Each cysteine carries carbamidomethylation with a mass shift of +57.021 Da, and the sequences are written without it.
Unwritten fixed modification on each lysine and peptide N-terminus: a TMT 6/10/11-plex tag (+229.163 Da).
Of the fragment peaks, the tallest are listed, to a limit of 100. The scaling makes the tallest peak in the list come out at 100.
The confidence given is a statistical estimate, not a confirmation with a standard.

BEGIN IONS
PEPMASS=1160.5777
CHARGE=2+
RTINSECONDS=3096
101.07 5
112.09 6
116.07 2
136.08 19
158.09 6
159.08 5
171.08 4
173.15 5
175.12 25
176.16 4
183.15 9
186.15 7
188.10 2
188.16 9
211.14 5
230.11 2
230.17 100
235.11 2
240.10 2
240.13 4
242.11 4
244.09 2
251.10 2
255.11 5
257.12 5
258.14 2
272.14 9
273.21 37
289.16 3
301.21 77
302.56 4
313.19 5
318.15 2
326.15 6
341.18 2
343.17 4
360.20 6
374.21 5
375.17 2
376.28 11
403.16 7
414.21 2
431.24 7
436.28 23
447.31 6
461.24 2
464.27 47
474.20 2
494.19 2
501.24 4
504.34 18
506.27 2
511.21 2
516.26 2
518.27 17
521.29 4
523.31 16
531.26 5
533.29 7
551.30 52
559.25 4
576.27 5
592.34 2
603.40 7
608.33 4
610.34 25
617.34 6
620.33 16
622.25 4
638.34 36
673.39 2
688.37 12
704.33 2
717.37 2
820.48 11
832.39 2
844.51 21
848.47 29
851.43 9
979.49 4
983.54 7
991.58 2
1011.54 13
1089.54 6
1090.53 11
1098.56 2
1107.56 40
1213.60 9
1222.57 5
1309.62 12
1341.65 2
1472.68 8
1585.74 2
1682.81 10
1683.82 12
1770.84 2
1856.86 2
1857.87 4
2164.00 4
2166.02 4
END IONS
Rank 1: AYSSPLYSDQQYAVSAANR (secure)
Formula: C99[13C]4H155N26[15N]O34
Calculated monoisotopic mass: 2319.1334 Da
Intensity explained: 82%
Ions assigned: 230.17 is whole tag; 301.21 is b1; 551.30 is b3; 464.27 is b2; 1107.56 is y10; 273.21 is a1; 638.34 is b4; 848.47 is b6; 175.12 is y1; 610.34 is a4; 436.28 is a2; 136.08 is immonium Y; 518.27 is y5; 620.33 is b4-H2O; 523.31 is a3; 1011.54 is b7; 1683.82 is y15 M+1; 1309.62 is y12; 688.37 is y7; 820.48 is a6; 1090.53 is y10-NH3; 1682.81 is y15; 1213.60 is b9; 183.15 is internal-PL-CO; 851.43 is y8; 272.14 is y2-NH3; 1472.68 is y13; 983.54 is a7; 533.29 is b3-H2O; 431.24 is y4; 158.09 is y1-NH3; 360.20 is y3; 1089.54 is y10-H2O; 617.34 is y6; 112.09 is immonium R-NH3; 1222.57 is y11; 257.12 is internal-QQ; 211.14 is internal-PL; 101.07 is immonium Q; 159.08 is internal-SA; 576.27 is internal-PLYSD; 374.21 is internal-PLY; 240.13 is internal-AVS-H2O; 1857.87 is y17 M+1; 979.49 is y9; 501.24 is y5-NH3; 343.17 is y3-NH3; 289.16 is y2; 1098.56 is b8; 251.10 is internal-YS; 461.24 is internal-SPLY; 494.19 is internal-YSDQ; 1856.86 is y17; 717.37 is b5-H2O; 230.11 is internal-SAA; 235.11 is internal-YA; 704.33 is internal-PLYSDQ; 244.09 is internal-DQ; 1341.65 is b10; 414.21 is y4-NH3; 1585.74 is y14; 258.14 is internal-AVS

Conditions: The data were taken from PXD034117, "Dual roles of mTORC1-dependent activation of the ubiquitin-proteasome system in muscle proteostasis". Sample: Mus musculus. Recorded for this sample: material: skeletal muscle. Digest: trypsin. Measurements were performed with Q Exactive HF as the instrument.